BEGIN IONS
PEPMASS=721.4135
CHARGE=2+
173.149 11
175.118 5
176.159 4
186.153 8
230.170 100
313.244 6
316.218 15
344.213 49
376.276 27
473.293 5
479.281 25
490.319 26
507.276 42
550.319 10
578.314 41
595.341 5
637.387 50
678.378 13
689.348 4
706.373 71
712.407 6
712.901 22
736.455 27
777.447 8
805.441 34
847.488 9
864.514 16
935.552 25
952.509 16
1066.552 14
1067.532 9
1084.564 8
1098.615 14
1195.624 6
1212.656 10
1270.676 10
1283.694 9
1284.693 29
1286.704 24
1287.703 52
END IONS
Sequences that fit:
* (+229.16)-NYAQVFNK(+229.16) - 0.99
Elemental formula: C61[13C]8H106N14[15N]2O17; Theoretical neutral mass: 1440.8131 Da; Error: -0.4 ppm; Matched intensity: 77%; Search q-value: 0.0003
Peaks accounted for: intact tag 230.170; a1 316.218; b1 344.213; y1 376.276; y2-NH3 473.293; a2 479.281; y2 490.319; b2 507.276; a3 550.319; b3 578.314; y3 637.387; a4 678.378; b4-NH3 689.348; b4 706.373; parent-H2O++ 712.407; parent-NH3++ 712.901; y4 736.455; a5 777.447; b5 805.441; y5-NH3 847.488; y5 864.514; y6 935.552; b6 952.509; b7 1066.552; y7 1098.615

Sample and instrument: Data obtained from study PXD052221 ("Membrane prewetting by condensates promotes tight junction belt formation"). Source species: Canis lupus familiaris. Sample conditions: strain: MDCK-II. Protease used: trypsin. For these measurements the instrument was Orbitrap Fusion Lumos.